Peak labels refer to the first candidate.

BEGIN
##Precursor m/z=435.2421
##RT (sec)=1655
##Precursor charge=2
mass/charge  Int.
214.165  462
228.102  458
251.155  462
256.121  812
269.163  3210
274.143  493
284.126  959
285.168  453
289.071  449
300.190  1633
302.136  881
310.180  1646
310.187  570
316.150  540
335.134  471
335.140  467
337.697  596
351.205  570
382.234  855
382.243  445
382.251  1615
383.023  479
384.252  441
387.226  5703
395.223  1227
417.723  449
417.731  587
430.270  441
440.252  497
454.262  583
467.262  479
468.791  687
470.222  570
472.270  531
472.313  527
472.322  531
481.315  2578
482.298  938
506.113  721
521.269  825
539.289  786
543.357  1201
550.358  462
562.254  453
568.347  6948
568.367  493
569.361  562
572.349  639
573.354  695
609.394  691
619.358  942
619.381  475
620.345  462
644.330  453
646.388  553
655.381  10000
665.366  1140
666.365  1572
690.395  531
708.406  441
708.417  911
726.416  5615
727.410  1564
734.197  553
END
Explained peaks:
- 269.163: y2 +LH
- 382.243: y3 +L
- 481.315: y4 +V
- 568.347: y5 +S
- 655.381: y6 +S
- 726.416: y7 +A
- 302.136: b3 +(ac)-TAS
- 708.406: y7-18
- 284.126: b3-18
- 470.222: b5-18
- 274.143: a3
- 300.190: internal SVL
- 387.226: internal SSVL
Leading candidate: (ac)-TASSVLLH
ID confidence: 0.99
Modifications: acetylation on the N-terminus | Elemental formula: C38H64N10O13 | Bonds covered: 6 of 7 | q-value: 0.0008 | Neutral mass: 868.470 Da | Stretches of unproven order: L7-H8

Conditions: Derived from Mus musculus. Recorded for this sample: material: liver; extract: endogenous peptide extract. No enzymatic digestion preceded the measurement of these peptides. Recorded on timsTOF HT.